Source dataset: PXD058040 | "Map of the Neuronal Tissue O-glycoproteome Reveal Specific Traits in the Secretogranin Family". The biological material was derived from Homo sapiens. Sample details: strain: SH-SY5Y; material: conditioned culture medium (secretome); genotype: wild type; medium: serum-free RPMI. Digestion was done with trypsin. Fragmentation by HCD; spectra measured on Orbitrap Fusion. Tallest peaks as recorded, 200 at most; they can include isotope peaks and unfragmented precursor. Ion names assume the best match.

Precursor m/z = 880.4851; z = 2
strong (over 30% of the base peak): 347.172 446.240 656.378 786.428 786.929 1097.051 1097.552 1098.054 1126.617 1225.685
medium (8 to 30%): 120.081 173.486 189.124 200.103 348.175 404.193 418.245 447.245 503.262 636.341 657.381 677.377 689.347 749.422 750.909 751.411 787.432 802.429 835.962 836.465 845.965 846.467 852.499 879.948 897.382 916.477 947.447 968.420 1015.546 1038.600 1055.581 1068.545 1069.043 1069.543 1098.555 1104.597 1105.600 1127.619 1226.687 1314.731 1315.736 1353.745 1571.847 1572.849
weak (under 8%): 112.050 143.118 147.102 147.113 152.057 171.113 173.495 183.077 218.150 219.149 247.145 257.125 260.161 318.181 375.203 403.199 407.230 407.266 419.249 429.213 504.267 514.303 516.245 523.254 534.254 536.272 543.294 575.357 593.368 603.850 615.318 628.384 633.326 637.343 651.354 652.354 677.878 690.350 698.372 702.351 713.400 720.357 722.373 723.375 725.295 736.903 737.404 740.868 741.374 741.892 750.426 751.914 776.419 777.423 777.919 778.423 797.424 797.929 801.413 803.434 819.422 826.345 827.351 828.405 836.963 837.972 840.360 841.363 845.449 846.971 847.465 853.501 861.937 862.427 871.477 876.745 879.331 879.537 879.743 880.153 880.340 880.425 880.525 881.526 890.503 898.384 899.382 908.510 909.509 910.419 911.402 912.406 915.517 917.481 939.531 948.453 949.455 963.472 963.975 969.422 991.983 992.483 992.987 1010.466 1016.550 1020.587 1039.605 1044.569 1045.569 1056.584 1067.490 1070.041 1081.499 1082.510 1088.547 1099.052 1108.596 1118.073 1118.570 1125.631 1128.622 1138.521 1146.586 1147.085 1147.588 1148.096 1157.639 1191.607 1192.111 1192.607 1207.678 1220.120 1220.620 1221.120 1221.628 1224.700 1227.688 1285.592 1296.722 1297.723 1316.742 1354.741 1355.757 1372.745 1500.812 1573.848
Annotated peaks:
  189.124 y2 +VA
  260.161 y3 +A
  407.230 y4 +F
  536.272 y5 +E
  722.373 y7 +SV
  1104.597 y11
  1314.731 y13 +PL
  200.103 b2 +AQ
  347.172 b3 +F
  446.240 b4 +V
  543.294 b5 +P
  656.378 b6 +L
  852.499 b8 +PV
  939.531 b9 +S
  1038.600 b10 +V
  1125.631 b11 +S
  1224.700 b12 +V
  1353.745 b13 +E
  1500.812 b14 +F
  1571.847 b15 +A
  171.113 y2-H2O
  1296.722 y13-H2O
  183.077 b2-NH3
  429.213 b4-NH3
  1020.587 b10-H2O
  1108.596 b11-NH3
  1207.678 b12-NH3
  418.245 a4
  628.384 a6
  871.477 precursor-H2O²⁺
  318.181 int(FAV)
  375.203 int(QFV)
  407.266 int(VPLP)
  593.368 int(PLPVSV)
  120.081 immonium F
  348.175 b3 M+1
  419.249 a4 M+1
  447.245 b4 M+1
  657.381 b6 M+1
  723.375 y7 M+1
  853.501 b8 M+1
  1039.605 b10 M+1
  1105.600 y11 M+1
  1297.723 y13-H2O M+1
  1315.736 y13 M+1
  1316.742 y13 M+2
  1354.741 b13 M+1
  1572.849 b15 M+1
  1573.848 b15 M+2
Hits:
1. AQFVPLPVSVSVEFAVA	0.99
Modified residues: none; Calculated monoisotopic mass: 1758.9556 Da; Precursor mass error: +0.0 ppm; Taxon: Bos taurus; Observed mass: 1758.956 Da; Cleavage: one end was not made by the enzyme